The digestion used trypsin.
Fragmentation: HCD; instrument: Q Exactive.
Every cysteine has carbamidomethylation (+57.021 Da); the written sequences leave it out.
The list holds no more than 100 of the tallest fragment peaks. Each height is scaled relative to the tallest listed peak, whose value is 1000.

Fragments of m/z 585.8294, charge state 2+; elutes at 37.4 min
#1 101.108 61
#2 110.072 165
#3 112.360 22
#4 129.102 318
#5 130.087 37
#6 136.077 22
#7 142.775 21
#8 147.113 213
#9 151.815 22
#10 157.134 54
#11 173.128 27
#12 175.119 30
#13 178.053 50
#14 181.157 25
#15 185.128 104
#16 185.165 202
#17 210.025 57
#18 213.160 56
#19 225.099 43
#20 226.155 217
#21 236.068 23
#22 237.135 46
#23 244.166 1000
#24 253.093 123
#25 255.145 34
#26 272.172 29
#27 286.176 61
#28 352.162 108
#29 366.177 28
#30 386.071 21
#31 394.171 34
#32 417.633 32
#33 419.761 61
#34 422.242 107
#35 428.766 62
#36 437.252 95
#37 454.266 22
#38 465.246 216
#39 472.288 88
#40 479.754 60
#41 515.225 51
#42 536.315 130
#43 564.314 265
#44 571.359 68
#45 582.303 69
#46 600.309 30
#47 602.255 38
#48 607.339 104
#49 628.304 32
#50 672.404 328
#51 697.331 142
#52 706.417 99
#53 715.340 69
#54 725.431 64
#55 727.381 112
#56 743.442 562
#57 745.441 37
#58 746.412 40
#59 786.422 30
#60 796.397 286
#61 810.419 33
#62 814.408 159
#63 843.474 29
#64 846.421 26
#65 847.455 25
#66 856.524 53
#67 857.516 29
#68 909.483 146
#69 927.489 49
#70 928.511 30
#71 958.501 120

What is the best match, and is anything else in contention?
VLDHVYSIPK
Probability: 0.99
Alternatives: nothing close

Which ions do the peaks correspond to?
  101.108 imm K
  110.072 imm H
  129.102 y1-H2O
  130.087 y1-NH3
  136.077 imm Y
  147.113 y1
  185.165 a2
  213.160 b2
  225.099 int DH-CO
  226.155 y2-H2O
  237.135 int HV
  244.166 y2
  253.093 int DH
  352.162 int DHV
  366.177 int LDH
  422.242 y7^2
  437.252 a4
  465.246 b4
  479.754 y8^2
  515.225 int DHVY
  564.314 b5
  607.339 y5
  706.417 y6
  727.381 b6
  796.397 b7-H2O
  814.408 b7
  843.474 y7
  909.483 b8-H2O
  927.489 b8
  958.501 y8

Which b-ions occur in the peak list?
b2, b4, b5, b6, b7 and b8.

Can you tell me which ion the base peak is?
m/z 244.166 is due to y2, that is, the last 2 residues (PK), charge 1+.

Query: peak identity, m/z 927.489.
m/z 927.489: b8, the first 8 residues (VLDHVYSI), charge 1+.

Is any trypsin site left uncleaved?
No missed sites.